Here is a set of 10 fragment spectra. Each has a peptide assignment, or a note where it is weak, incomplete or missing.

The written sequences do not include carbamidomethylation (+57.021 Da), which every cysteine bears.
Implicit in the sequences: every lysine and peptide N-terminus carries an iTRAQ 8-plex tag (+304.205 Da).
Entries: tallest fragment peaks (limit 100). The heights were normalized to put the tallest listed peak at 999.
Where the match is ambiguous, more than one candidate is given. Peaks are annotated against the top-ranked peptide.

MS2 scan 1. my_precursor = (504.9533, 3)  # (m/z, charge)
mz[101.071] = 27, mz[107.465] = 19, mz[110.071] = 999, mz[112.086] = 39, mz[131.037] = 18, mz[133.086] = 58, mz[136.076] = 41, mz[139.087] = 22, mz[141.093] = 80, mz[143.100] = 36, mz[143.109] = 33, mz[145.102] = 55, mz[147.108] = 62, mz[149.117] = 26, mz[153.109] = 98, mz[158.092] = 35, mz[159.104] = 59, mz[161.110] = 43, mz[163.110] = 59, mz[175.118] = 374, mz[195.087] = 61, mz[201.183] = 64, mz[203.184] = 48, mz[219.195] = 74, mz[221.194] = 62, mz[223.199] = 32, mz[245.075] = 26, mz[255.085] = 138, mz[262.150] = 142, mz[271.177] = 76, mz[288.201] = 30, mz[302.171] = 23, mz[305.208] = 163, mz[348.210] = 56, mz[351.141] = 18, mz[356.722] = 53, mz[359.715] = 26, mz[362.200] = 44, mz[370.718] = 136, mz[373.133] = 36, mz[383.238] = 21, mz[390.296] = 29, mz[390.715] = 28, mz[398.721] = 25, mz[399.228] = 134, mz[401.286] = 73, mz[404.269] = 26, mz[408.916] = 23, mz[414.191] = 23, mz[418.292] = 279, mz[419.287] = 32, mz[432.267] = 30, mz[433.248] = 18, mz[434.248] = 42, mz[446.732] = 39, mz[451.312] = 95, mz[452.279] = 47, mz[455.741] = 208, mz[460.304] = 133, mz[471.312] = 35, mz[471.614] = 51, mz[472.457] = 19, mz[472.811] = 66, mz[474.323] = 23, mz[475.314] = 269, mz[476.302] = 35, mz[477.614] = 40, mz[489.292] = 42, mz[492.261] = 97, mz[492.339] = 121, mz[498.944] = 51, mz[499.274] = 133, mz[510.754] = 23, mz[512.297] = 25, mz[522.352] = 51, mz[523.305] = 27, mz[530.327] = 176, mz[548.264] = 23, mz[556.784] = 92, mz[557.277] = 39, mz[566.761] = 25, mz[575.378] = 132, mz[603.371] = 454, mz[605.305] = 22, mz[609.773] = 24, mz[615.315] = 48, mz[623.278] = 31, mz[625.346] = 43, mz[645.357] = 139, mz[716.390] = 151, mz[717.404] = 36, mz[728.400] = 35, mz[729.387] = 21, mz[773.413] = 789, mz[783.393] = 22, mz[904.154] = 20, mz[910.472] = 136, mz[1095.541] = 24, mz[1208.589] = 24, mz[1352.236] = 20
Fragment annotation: 175.118: y1, 288.201: y2, 401.286: y3, 530.327: y4, 645.357: y5, 716.390: y6, 773.413: y7, 910.472: y8, 455.741: y8 2+, 1095.541: y10, 418.292: b1, 475.314: b2, 603.371: b3, 370.718: b4 2+, 399.228: b5 2+, 492.261: b7 2+, 556.784: b8 2+, 158.092: y1-NH3, 271.177: y2-NH3, 446.732: y8-H2O 2+, 510.754: y9-H2O 2+, 362.200: b4-NH3 2+, 390.715: b5-NH3 2+, 548.264: b8-NH3 2+, 390.296: a1, 575.378: a3, 498.944: parent-H2O 3+, 499.274: parent-NH3 3+, 195.087: int. HG, 245.075: int. DE, 373.133: int. GADE, 101.071: imm. Q, 110.071: imm. H, 112.086: imm. R-NH3
Peptide: IGQHGADEILR
Probability correct: 99%
Modifications: only the fixed ones
Error: +1.2 ppm
Share of listed intensity explained: 64%
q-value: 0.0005
Source protein: Methylthioribose-1-phosphate isomerase (PHATRDRAFT_23811, B7GD47)
Protein positions: 170-180
Taxon: Phaeodactylum tricornutum
Observed mass: 1511.838 Da

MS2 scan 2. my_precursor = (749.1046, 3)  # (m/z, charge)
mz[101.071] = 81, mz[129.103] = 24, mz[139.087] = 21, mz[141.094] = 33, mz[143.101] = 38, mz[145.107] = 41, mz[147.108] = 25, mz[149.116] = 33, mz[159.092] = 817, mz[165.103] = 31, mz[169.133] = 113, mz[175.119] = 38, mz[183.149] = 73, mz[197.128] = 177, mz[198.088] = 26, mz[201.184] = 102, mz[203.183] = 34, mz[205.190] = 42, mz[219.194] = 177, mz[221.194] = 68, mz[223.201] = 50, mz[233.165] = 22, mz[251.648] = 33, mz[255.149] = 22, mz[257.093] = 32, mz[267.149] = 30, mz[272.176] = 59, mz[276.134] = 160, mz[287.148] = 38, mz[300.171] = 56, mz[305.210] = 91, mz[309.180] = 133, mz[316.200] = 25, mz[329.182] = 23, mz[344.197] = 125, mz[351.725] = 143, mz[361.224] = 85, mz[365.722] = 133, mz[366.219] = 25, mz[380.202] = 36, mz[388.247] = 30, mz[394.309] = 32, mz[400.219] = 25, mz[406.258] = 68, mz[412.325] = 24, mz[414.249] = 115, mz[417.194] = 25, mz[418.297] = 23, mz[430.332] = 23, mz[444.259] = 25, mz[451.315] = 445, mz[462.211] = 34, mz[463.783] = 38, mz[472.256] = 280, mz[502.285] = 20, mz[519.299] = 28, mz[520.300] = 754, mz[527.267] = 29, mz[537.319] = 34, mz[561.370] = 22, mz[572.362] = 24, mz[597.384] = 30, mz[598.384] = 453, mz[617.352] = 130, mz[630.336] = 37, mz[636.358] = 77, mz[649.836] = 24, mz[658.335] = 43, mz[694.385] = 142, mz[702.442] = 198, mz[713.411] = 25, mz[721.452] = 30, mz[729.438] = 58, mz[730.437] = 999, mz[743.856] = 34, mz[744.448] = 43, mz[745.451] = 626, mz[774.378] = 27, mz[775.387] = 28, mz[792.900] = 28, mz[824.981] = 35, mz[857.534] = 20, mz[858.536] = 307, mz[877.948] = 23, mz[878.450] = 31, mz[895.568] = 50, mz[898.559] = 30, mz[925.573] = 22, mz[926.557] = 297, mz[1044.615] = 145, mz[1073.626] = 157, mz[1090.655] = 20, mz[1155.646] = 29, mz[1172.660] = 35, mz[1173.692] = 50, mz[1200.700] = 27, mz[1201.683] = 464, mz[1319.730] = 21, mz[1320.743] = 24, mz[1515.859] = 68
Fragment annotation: 451.315: y1, 598.384: y2, 745.451: y3, 858.536: y4, 1044.615: y5, 1319.730: y7, 1515.859: y9, 406.258: b1, 520.300: b2, 617.352: b3, 730.437: b4, 926.557: b6, 1073.626: b7, 1201.683: b8, 1155.646: y6-NH3, 502.285: b2-H2O, 713.411: b4-NH3, 702.442: a4, 898.559: a6, 1173.692: a8, 169.133: int. PV-CO, 197.128: int. PV, 272.176: int. WL-CO, 276.134: int. FQ, 300.171: int. WL, 344.197: int. PVF, 462.211: int. FQW, 472.256: int. PVFQ, 658.335: int. PVFQW, 101.071: imm. Q, 159.092: imm. W, 305.210: whole tag, 1320.743: y7 isotope
Peptide: TNPIPVFQWLFFK
Probability correct: 99%
Modifications: only the fixed ones
Error: -0.0 ppm
Share of listed intensity explained: 71%
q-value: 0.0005
Source protein: Glucose-methanol-choline oxidoreductase N-terminal domain-containing protein (PHATRDRAFT_1341, B7FSU6)
Protein positions: 321-333
Taxon: Phaeodactylum tricornutum
Observed mass: 2244.292 Da

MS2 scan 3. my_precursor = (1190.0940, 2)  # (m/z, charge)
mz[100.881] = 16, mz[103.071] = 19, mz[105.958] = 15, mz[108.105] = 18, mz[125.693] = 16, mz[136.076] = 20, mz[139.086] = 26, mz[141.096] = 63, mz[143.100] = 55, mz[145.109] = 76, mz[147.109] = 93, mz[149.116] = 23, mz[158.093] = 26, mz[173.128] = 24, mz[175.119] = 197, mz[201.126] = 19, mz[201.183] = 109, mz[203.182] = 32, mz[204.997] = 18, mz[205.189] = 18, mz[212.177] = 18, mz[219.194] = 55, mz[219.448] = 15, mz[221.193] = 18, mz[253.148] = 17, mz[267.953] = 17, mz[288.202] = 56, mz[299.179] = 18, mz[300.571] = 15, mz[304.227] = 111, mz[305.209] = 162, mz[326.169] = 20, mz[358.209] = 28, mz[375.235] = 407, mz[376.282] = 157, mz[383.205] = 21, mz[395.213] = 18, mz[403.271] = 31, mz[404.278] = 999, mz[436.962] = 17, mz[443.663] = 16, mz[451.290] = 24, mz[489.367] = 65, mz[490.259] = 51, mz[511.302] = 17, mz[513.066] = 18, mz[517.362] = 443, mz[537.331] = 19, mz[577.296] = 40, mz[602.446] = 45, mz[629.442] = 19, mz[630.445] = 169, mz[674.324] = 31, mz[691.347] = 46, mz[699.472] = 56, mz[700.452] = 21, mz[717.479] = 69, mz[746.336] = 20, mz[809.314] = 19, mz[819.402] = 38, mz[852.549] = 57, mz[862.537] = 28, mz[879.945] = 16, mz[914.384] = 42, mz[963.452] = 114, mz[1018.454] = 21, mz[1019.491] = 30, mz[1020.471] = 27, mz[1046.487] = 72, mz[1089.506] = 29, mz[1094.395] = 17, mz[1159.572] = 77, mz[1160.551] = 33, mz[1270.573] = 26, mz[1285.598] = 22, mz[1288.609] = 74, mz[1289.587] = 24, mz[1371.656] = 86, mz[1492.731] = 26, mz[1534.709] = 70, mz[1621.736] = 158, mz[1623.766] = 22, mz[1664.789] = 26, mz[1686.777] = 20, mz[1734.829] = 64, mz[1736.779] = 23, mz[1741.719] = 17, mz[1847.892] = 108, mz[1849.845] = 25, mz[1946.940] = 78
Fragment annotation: 175.119: y1, 288.202: y2, 375.235: y3, 490.259: y4, 577.296: y5, 691.347: y6, 819.402: y7, 963.452: y9, 404.278: b1, 517.362: b2, 630.445: b3, 717.479: b4, 158.093: y1-NH3, 358.209: y3-NH3, 1046.487: y10-CH4SO, 1159.572: y11-CH4SO, 1288.609: y12-CH4SO, 699.472: b4-H2O, 862.537: b5-H2O, 376.282: a1, 489.367: a2, 602.446: a3, 136.076: imm. Y
Peptide: VILSYM[Oxidation]ELM[Oxidation]GSQNSDSIR
Probability correct: 99%
Modifications: oxidation on M6 and oxidation on M9
Error: -1.3 ppm
Share of listed intensity explained: 57%
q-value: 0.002
Source protein: Beta-adaptin appendage C-terminal subdomain domain-containing protein (PtAP1/2beta, B7S4C6)
Protein positions: 266-283
Taxon: Phaeodactylum tricornutum
Observed mass: 2378.173 Da

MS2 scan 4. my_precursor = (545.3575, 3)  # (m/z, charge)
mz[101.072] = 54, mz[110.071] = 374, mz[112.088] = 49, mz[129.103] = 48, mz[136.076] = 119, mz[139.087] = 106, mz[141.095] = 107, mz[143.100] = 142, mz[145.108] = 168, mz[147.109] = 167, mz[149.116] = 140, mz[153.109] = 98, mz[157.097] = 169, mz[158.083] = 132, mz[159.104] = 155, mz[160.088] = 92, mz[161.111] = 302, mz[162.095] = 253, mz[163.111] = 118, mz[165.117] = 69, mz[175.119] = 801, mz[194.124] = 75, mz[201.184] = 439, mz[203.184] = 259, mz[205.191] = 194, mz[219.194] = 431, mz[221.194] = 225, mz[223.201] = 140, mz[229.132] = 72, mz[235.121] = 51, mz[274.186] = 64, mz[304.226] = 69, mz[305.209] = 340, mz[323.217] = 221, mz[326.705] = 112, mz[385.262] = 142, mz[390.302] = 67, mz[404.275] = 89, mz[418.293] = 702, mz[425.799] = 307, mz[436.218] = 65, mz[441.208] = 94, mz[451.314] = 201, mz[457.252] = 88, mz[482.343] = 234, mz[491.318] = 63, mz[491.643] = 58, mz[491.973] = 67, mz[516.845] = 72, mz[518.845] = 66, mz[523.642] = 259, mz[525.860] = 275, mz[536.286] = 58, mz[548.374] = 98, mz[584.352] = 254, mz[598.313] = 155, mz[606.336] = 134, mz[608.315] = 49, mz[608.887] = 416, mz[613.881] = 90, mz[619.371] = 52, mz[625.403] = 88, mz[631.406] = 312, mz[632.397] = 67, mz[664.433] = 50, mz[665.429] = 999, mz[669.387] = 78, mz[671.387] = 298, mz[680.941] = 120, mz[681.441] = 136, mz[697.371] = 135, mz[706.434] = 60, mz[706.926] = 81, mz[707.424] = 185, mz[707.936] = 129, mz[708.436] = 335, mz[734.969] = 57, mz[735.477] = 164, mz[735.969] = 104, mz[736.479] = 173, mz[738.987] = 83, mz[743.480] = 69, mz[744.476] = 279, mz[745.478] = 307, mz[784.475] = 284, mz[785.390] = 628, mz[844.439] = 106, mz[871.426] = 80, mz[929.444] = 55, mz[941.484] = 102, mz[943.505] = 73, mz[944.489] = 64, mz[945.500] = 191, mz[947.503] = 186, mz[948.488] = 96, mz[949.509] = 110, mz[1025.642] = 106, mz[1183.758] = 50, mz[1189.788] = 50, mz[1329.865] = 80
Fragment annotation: 175.119: y1, 274.186: y2, 584.352: y5, 671.387: y6, 784.475: y7, 608.887: y8 2+, 418.293: b1, 425.799: b2 2+, 482.343: b3 2+, 525.860: b4 2+, 631.406: b6 2+, 680.941: b7 2+, 390.302: a1, 112.088: imm. R-NH3, 681.441: b7 2+ isotope
Peptide: LKLSPNVVR
Probability correct: 99%
Modifications: only the fixed ones
Error: +0.4 ppm
Share of listed intensity explained: 25%
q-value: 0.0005
Source protein: Retinoblastoma-associated protein A-box domain-containing protein (RBR, B7G0K4)
Protein positions: 205-213
Taxon: Phaeodactylum tricornutum
Observed mass: 1633.051 Da

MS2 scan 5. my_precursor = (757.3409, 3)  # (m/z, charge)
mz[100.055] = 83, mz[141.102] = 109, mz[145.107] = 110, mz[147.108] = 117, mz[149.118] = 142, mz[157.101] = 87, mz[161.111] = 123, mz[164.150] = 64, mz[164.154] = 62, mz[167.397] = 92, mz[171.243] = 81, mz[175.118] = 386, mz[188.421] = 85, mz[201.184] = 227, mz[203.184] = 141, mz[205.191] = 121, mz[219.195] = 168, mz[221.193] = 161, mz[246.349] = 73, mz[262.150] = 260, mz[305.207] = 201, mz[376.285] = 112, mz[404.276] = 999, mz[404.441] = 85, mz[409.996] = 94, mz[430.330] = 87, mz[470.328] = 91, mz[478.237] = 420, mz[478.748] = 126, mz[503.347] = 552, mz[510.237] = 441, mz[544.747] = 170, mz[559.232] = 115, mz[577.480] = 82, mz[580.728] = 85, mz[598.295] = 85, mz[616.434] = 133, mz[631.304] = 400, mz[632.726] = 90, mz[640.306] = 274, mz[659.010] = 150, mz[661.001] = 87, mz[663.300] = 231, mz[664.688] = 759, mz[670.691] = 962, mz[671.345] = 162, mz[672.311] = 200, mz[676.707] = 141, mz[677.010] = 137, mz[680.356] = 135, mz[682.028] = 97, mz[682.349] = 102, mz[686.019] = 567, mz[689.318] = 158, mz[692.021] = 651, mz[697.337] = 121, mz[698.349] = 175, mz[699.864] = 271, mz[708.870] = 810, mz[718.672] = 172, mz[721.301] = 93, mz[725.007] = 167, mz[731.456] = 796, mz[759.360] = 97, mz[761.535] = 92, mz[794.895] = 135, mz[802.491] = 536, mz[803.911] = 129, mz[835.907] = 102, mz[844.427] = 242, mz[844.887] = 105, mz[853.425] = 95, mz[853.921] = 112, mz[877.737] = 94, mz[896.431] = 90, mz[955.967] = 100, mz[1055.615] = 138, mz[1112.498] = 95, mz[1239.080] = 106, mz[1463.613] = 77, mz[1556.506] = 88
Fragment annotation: 175.118: y1, 262.150: y2, 559.232: y9 2+, 404.276: b1, 503.347: b2, 616.434: b3, 731.456: b4, 802.491: b5, 510.237: y9-H3PO4 2+, 721.301: y13-H3PO4 2+, 376.285: a1
Peptide: VVIDAPSS[Phospho]PSNSM[Oxidation]RS[Phospho]SR
Probability correct: 30%
Alternatives: VVIDAPSS[Phospho]PS[Phospho]NSM[Oxidation]RSSR - 25%; VVIDAPSS[Phospho]PSNS[Phospho]M[Oxidation]RSSR - 20%; VVIDAPS[Phospho]SPSNSM[Oxidation]RS[Phospho]SR - 5%
Source protein: Myosin B (C6JVY4)
Protein positions: 1982-1998
Taxon: Phaeodactylum tricornutum
Observed mass: 2269.001 Da

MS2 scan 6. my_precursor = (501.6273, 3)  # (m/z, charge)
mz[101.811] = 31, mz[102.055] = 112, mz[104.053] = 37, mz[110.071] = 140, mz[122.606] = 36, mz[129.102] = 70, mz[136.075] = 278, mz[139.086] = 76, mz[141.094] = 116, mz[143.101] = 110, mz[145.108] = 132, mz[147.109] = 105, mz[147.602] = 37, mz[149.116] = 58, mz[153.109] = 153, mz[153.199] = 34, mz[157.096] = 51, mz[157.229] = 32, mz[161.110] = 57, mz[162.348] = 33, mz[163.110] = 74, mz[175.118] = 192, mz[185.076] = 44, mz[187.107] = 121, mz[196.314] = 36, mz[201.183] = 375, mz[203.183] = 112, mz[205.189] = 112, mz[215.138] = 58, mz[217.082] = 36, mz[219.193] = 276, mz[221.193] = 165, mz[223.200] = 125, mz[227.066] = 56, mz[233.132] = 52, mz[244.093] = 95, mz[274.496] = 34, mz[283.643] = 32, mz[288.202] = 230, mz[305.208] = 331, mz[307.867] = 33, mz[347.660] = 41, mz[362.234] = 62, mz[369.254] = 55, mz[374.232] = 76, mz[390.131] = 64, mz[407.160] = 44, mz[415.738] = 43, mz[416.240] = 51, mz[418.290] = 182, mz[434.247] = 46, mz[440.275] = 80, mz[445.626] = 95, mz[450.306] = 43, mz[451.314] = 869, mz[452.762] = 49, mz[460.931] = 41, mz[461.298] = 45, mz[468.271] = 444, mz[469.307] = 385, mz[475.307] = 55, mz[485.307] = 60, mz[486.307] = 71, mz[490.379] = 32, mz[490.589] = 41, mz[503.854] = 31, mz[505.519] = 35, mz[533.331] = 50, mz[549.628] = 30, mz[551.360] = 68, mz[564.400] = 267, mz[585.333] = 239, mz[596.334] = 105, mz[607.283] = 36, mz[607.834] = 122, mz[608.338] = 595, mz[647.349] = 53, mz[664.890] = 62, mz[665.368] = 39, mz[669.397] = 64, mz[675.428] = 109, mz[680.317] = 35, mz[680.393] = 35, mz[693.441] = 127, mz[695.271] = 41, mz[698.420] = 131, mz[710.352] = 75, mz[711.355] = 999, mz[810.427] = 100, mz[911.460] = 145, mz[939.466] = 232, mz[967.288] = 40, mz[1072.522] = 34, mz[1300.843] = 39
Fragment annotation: 451.314: y1, 564.400: y2, 693.441: y3, 468.271: b1, 596.334: b2, 711.355: b3, 810.427: b4, 939.466: b5, 675.428: y3-H2O, 440.275: a1, 102.055: imm. E, 136.075: imm. Y, 305.208: whole tag
Peptide: YQDVEIK
Probability correct: 98%
Modifications: only the fixed ones
Error: -0.1 ppm
Share of listed intensity explained: 36%
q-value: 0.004
Source protein: Chlorophyll a-b binding protein, chloroplastic (PTTT1_LOCUS40179, A0A8J9X6J9)
Protein positions: 86-92
Taxon: Phaeodactylum tricornutum
Observed mass: 1501.860 Da

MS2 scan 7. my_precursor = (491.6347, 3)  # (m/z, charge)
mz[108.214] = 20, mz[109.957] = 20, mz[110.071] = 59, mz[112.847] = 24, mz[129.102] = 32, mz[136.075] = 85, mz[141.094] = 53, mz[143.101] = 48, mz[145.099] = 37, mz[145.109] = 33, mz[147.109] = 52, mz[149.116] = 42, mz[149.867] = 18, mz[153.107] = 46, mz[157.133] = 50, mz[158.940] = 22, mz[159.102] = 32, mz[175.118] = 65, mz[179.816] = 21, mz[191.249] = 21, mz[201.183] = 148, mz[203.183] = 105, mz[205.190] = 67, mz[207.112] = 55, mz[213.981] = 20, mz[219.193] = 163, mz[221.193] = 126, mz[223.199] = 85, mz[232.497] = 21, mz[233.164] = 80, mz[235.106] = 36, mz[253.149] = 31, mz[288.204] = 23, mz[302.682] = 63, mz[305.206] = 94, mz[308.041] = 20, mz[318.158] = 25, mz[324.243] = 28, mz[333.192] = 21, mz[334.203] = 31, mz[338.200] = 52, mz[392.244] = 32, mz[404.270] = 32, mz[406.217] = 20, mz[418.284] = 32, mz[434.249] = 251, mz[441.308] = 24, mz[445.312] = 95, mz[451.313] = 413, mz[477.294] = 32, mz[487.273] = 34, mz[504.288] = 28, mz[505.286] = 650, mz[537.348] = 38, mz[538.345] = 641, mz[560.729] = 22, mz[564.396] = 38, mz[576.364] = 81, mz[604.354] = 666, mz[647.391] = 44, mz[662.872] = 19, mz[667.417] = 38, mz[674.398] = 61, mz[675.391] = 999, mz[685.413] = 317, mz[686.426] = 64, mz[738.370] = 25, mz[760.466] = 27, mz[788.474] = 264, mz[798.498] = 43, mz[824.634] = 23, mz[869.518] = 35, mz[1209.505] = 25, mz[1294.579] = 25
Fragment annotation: 451.313: y1, 538.345: y2, 685.413: y3, 798.498: y4, 434.249: b1, 505.286: b2, 604.354: b3, 675.391: b4, 788.474: b5, 334.203: y3-H2O 2+, 487.273: b2-H2O, 477.294: a2, 576.364: a3, 207.112: int. FS-CO, 235.106: int. FS
Peptide: EAVALFSK
Probability correct: 99%
Modifications: only the fixed ones
Error: -2.5 ppm
Share of listed intensity explained: 63%
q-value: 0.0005
Source protein: EH domain-containing protein (PTTT1_LOCUS121, A0A8J9RY42)
Protein positions: 207-214
Taxon: Phaeodactylum tricornutum
Observed mass: 1471.882 Da

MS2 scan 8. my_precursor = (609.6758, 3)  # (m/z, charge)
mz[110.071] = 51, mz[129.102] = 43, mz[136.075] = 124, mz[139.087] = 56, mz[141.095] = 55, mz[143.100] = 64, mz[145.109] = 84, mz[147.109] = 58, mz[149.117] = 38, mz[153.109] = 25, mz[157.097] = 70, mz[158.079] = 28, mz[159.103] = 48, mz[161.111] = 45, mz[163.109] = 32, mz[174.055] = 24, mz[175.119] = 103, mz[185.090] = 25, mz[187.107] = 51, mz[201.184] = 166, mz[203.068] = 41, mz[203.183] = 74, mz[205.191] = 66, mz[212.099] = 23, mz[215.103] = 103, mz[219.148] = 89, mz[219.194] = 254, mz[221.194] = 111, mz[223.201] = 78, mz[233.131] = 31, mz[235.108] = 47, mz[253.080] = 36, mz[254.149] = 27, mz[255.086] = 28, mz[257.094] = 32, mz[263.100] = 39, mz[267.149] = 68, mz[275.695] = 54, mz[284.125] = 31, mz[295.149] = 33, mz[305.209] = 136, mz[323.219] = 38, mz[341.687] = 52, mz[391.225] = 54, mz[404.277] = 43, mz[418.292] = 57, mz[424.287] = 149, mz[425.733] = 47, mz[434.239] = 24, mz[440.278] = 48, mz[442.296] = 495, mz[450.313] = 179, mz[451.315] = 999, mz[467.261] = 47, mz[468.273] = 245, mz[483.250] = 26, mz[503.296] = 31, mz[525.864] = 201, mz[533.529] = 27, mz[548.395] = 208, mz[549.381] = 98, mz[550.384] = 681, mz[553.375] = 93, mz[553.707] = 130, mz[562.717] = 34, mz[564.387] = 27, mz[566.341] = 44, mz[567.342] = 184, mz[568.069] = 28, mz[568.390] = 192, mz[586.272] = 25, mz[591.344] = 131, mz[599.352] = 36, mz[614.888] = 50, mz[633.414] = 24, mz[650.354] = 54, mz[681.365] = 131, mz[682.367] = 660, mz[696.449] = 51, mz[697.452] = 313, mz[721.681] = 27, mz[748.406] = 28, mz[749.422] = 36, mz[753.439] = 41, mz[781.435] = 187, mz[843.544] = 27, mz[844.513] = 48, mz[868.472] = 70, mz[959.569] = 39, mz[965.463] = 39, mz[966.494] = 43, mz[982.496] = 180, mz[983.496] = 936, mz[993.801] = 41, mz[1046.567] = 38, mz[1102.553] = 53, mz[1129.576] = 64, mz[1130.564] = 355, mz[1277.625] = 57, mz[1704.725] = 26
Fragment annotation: 451.315: y1, 550.384: y2, 275.695: y2 2+, 697.452: y3, 844.513: y4, 1046.567: y6, 468.273: b1, 567.342: b2, 682.367: b3, 781.435: b4, 868.472: b5, 983.496: b6, 1130.564: b7, 1277.625: b8, 440.278: a1, 753.439: a4, 187.107: int. VS, 215.103: int. VD, 235.108: int. DF-CO, 263.100: int. DF, 136.075: imm. Y, 305.209: whole tag
Peptide: YVDVSDFFVK
Probability correct: 99%
Modifications: only the fixed ones
Error: -1.1 ppm
Share of listed intensity explained: 50%
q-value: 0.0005
Source protein: Xanthine dehydrogenase (PHATRDRAFT_15968, B7GAV1)
Protein positions: 402-411
Taxon: Phaeodactylum tricornutum
Observed mass: 1826.006 Da

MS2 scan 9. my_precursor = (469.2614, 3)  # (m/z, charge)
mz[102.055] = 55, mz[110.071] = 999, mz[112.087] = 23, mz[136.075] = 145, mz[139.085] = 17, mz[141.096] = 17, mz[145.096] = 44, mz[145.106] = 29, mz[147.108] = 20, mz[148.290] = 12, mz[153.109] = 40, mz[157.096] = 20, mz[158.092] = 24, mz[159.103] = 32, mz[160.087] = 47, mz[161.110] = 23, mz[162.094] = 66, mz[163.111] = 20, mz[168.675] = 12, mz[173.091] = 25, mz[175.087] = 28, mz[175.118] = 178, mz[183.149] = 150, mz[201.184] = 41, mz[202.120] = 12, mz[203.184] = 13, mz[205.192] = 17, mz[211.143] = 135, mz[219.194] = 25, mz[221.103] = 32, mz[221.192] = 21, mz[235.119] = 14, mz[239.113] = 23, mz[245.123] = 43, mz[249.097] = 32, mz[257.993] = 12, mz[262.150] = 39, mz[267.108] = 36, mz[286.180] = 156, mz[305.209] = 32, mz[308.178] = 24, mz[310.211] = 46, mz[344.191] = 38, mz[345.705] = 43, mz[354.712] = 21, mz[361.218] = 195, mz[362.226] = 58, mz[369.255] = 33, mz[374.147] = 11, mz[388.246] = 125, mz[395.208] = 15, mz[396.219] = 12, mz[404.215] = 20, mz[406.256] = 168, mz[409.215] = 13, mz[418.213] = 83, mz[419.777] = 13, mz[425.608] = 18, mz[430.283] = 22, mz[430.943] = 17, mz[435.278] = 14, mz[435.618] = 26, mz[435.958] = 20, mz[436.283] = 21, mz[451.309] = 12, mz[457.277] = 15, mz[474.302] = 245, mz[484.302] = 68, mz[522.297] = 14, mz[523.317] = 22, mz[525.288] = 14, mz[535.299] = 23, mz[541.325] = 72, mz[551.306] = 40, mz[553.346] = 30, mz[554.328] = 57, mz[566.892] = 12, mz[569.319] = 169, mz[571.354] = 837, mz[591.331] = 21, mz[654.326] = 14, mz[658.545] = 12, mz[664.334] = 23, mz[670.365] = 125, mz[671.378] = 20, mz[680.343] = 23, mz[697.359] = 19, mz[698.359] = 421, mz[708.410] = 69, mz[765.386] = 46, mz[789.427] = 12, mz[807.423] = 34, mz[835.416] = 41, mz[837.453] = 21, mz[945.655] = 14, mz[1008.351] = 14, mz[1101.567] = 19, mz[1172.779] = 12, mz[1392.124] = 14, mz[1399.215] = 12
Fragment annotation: 175.118: y1, 262.150: y2, 361.218: y3, 474.302: y4, 571.354: y5, 286.180: y5 2+, 708.410: y6, 354.712: y6 2+, 837.453: y7, 406.256: b1, 569.319: b2, 698.359: b3, 835.416: b4, 418.213: b4 2+, 158.092: y1-NH3, 245.123: y2-NH3, 344.191: y3-NH3, 457.277: y4-NH3, 553.346: y5-H2O, 554.328: y5-NH3, 345.705: y6-H2O 2+, 551.306: b2-H2O, 680.343: b3-H2O, 409.215: b4-H2O 2+, 541.325: a2, 670.365: a3, 807.423: a4, 183.149: int. PL-CO, 211.143: int. PL, 235.119: int. HP, 239.113: int. EH-CO, 249.097: int. EH-H2O, 267.108: int. EH, 310.211: int. PLV, 102.055: imm. E, 110.071: imm. H, 112.087: imm. R-NH3, 136.075: imm. Y, 305.209: whole tag
Peptide: TYEHPLVSR
Probability correct: 99%
Modifications: only the fixed ones
Error: -3.2 ppm
Share of listed intensity explained: 77%
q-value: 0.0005
Source protein: Adenylosuccinate lyase (PTTT1_LOCUS28640, A0A8J9S8I6)
Protein positions: 25-33
Taxon: Phaeodactylum tricornutum
Observed mass: 1404.762 Da

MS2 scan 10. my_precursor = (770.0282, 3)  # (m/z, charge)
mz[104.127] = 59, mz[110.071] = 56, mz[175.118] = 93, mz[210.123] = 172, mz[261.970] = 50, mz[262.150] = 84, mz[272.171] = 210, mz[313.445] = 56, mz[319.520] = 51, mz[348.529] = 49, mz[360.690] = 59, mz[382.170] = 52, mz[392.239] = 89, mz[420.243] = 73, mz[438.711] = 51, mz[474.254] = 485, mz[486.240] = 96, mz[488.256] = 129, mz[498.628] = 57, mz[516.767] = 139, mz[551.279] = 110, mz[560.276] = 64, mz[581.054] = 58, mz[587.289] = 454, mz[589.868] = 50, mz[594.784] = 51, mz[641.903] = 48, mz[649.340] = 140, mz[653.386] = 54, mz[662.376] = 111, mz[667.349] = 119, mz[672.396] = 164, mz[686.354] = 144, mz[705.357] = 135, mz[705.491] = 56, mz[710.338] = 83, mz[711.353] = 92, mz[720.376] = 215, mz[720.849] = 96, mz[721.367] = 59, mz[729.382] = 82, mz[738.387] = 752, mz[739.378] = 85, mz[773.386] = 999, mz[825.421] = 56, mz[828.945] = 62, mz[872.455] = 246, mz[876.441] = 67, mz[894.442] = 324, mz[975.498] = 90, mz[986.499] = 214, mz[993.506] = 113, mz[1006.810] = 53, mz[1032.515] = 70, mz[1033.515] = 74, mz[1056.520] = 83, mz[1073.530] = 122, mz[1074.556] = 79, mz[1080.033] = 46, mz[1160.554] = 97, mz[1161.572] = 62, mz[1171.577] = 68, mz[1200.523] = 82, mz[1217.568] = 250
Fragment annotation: 175.118: y1, 262.150: y2, 486.240: y4, 587.289: y5, 686.354: y6, 773.386: y7, 872.455: y8, 986.499: y9, 1073.530: y10, 1160.554: y11, 1217.568: y12, 392.239: b1, 667.349: b4, 738.387: b5, 825.421: b6, 649.340: b4-H2O, 720.376: b5-H2O, 894.442: b7-H3PO4, 993.506: b8-H3PO4, 110.071: imm. H
Peptide: STSSASS[Phospho]VGSSNVSVTSHSR
Probability correct: 95%
Modifications: phosphorylation on S7
Error: -0.8 ppm
Share of listed intensity explained: 54%
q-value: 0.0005
Source protein: DUF6824 domain-containing protein (PHATRDRAFT_49600, B7GB63)
Protein positions: 467-486
Taxon: Phaeodactylum tricornutum
Observed mass: 2307.063 Da

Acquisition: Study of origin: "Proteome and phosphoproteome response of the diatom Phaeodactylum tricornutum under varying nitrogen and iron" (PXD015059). The sample comes from Phaeodactylum tricornutum. Protein cleavage by trypsin. Instrument: LTQ Orbitrap Velos.